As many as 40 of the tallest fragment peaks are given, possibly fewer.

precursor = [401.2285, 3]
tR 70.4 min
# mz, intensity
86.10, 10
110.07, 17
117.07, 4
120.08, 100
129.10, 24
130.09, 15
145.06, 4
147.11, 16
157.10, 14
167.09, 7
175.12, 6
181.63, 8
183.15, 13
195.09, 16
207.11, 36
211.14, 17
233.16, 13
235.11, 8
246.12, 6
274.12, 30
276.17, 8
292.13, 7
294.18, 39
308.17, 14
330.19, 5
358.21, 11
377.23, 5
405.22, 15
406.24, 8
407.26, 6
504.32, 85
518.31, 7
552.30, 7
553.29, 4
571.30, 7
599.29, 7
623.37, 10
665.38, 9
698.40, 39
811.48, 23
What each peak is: y1 (147.11) | y2 (294.18) | y3 (407.26) | y4 (504.32) | y6 (698.40) | y7 (811.48) | y7 2+ (406.24) | b2 (157.10) | y1-NH3 (130.09) | y2-H2O (276.17) | a2 (129.10) | int(GS-CO) (117.07) | int(GS) (145.06) | int(GH-CO) (167.09) | int(PI-CO) (183.15) | int(GH) (195.09) | int(SF-CO) (207.11) | int(PI) (211.14) | int(SF) (235.11) | int(LGH) (308.17) | int(PIF) (358.21) | int(LGHP) (405.22) | imm L/I (86.10) | imm H (110.07) | imm F (120.08)
Best match: VGSFLGHPIFK
Match confidence: very high
Not ruled out: none close
Modifications: none; Mass error: -1.5 ppm; Intensity explained: 81%; Neutral mass: 1200.664 Da

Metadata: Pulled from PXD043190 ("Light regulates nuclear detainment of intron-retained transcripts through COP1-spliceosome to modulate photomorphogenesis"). The sample analysed here came from Arabidopsis thaliana. Recorded for this sample: genotype: DCS2 overexpression (YFP tag); treatment: immunoprecipitation bait DCS2 (YFP tag). The sample was digested using trypsin. Instrument: Orbitrap Fusion, HCD.